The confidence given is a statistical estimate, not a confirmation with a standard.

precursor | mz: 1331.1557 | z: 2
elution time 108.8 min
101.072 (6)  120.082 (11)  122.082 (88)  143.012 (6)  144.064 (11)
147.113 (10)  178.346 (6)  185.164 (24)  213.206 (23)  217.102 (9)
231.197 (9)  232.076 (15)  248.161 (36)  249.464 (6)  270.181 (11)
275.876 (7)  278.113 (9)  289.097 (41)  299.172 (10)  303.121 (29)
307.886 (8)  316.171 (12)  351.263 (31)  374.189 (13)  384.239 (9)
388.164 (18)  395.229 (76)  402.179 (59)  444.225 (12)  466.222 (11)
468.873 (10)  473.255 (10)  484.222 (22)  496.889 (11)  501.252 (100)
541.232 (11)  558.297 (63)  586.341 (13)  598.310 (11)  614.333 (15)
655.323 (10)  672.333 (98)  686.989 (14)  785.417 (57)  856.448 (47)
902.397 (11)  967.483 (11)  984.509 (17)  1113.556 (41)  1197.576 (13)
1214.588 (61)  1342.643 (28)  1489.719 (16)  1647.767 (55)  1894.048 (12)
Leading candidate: VICQGITGNQGTFQTEQALNYFTK
Match probability: 99%
Close rivals: n/a
PTMs: none | Molecular formula: C117H181N31O38S | Theoretical neutral mass: 2660.2905 Da | Explained intensity: 69% | Precursor neutral mass: 2660.297 Da | Residues whose order the peaks leave open: V1-C3, T7-T12
Annotation:
| m/z | ion |
|---|---|
| 101.07 | imm Q |
| 120.08 | imm F |
| 147.11 | y1 |
| 185.16 | a2 |
| 217.10 | int IC |
| 232.08 | int CQ |
| 248.16 | y2 |
| 278.11 | int NY |
| 289.10 | int CQG |
| 299.17 | int QGI |
| 316.17 | b3 |
| 395.23 | y3 |
| 402.18 | int ICQG |
| 444.23 | b4 |
| 473.26 | a5 |
| 484.22 | b5-17 |
| 501.25 | b5 |
| 558.30 | y4 |
| 586.34 | a6 |
| 614.33 | b6 |
| 672.33 | y5 |
| 785.42 | y6 |
| 856.45 | y7 |
| 967.48 | y8-17 |
| 984.51 | y8 |
| 1113.56 | y9 |
| 1197.58 | y10-17 |
| 1214.59 | y10 |
| 1342.64 | y11 |
| 1489.72 | y12 |

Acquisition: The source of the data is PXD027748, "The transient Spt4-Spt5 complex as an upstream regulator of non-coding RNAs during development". Origin (species): Paramecium tetraurelia. Recorded for this sample: material: whole-cell extract; time: beginning of sexual cycle (meiosis); medium: WGP medium, then starved; extract: anti-FLAG immunoprecipitate. Protease: trypsin. Data acquired on Q Exactive.